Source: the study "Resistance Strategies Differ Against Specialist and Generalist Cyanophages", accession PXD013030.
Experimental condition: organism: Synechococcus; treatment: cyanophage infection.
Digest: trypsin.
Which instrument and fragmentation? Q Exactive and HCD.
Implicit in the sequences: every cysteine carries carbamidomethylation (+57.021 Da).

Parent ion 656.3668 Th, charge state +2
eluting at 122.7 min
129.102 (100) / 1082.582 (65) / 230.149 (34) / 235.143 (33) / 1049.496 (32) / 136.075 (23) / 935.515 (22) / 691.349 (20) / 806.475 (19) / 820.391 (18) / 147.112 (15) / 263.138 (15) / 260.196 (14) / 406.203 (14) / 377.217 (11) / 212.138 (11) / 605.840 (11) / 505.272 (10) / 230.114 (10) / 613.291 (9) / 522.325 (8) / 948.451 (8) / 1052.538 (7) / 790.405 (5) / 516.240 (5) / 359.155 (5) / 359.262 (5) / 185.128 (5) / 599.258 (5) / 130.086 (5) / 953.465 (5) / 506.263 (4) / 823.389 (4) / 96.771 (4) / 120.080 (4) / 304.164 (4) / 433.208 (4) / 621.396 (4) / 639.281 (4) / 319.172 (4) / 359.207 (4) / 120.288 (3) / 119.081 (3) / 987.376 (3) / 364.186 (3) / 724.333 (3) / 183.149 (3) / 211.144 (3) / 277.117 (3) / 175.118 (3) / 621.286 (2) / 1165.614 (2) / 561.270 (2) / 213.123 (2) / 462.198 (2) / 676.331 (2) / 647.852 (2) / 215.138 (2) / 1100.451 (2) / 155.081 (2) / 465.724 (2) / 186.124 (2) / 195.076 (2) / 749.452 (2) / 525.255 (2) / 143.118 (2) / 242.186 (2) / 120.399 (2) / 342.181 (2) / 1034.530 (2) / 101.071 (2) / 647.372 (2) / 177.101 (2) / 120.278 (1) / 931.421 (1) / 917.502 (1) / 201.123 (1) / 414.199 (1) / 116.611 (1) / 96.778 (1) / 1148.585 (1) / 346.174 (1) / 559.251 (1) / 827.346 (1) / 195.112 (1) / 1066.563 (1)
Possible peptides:
- TKFEGQVYVLK - firm
Mods: none | Molecular formula: C62H98N14O17 | Share of listed intensity explained: 66% | Cleavages seen: 10 of 10
Annotation:
* 129.102 = y1-H2O
* 1082.582 = y9
* 230.149 = b2
* 235.143 = int. VY-CO
* 136.075 = imm(Y)
* 935.515 = y8
* 806.475 = y7
* 147.112 = y1
* 263.138 = int. VY
* 260.196 = y2
* 377.217 = b3
* 212.138 = b2-H2O
* 605.840 = y10++
* 522.325 = y4
* 1052.538 = b9
* 790.405 = b7
* 359.262 = y3
* 130.086 = y1-NH3
* 953.465 = b8
* 506.263 = b4
* 120.080 = imm(F)
* 621.396 = y5
* 359.207 = b3-H2O
* 277.117 = int. FE
* 1165.614 = b10
* 213.123 = b2-NH3
* 462.198 = int. FEGQ
* 647.852 = parent-NH3++
* 749.452 = y6
* 242.186 = y2-H2O
* 1034.530 = b9-H2O
* 101.071 = imm(Q)
* 917.502 = y8-H2O
* 414.199 = int. EGQV
* 1148.585 = b10-NH3
* 346.174 = b6++